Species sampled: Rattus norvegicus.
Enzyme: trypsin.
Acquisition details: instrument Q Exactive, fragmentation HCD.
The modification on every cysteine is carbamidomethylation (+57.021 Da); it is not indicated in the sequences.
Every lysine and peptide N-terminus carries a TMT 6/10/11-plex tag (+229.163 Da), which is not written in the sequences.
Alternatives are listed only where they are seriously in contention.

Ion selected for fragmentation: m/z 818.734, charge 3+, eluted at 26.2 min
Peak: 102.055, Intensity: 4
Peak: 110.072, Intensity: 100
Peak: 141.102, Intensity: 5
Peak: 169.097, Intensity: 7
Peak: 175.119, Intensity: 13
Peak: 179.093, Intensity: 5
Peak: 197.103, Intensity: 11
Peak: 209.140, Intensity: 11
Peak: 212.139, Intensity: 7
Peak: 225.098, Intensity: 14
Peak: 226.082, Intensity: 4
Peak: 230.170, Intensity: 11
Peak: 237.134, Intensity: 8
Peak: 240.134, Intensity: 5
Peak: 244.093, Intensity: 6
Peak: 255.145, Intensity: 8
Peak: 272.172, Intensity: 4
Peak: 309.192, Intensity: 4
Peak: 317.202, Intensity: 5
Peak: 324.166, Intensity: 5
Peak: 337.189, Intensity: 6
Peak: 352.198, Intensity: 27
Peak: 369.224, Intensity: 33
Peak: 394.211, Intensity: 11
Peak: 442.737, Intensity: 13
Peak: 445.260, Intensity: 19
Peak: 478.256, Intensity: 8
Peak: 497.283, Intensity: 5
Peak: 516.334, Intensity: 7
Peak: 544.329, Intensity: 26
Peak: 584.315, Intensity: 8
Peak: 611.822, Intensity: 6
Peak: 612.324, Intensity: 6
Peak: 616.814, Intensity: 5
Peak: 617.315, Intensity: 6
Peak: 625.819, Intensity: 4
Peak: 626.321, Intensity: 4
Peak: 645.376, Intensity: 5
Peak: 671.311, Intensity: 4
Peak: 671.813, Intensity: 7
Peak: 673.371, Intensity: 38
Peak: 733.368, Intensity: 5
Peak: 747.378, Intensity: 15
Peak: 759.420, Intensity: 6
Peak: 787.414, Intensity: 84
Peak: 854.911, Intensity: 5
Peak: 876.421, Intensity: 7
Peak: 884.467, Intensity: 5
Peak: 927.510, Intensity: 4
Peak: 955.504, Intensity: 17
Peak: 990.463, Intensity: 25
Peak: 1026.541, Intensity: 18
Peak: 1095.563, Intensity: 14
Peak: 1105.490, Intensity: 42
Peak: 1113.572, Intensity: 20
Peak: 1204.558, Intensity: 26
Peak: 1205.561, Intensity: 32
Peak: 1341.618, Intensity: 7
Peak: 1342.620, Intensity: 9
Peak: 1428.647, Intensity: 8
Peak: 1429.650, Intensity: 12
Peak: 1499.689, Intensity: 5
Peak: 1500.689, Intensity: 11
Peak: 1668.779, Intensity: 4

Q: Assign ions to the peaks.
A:
- 102.055: imm E
- 110.072: imm H
- 141.102: internal-PA-CO
- 169.097: internal-PA
- 175.119: y1
- 197.103: internal-SH-CO
- 209.140: internal-HV-CO
- 225.098: internal-SH
- 226.082: internal-EN-H2O
- 230.170: intact tag
- 237.134: internal-HV
- 240.134: internal-PAA
- 244.093: internal-EN
- 255.145: y2-NH3
- 272.172: y2
- 317.202: b1
- 324.166: internal-SHV
- 352.198: y3-NH3
- 369.224: y3
- 445.260: b2
- 497.283: y4
- 516.334: a3
- 544.329: b3
- 584.315: y5
- 616.814: b10-H2O 2+
- 617.315: b10-H2O 2+ isotope
- 625.819: b10 2+
- 626.321: b10 2+ isotope
- 645.376: a4
- 671.311: y11 2+
- 671.813: y11 2+ isotope
- 673.371: b4
- 747.378: y6
- 759.420: a5
- 787.414: b5
- 876.421: y7
- 884.467: b6
- 927.510: a7
- 955.504: b7
- 990.463: y8
- 1026.541: b8
- 1095.563: b9-H2O
- 1105.490: y9
- 1113.572: b9
- 1204.558: y10
- 1205.561: y10 isotope
- 1341.618: y11
- 1342.620: y11 isotope
- 1428.647: y12
- 1429.650: y12 isotope
- 1499.689: y13

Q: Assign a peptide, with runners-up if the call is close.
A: SQVENPAASHVDNEYSQPPR, firm

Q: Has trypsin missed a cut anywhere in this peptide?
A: No, none.

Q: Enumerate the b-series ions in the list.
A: b1, b2, b3, b4, b5, b6, b7, b8, b9 and b10.

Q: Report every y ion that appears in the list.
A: y1, y2, y3, y4, y5, y6, y7, y8, y9, y10, y11, y12 and y13.

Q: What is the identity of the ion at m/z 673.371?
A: The ion observed at m/z 673.371 is b4. It represents the first 4 residues (SQVE), charge 1+.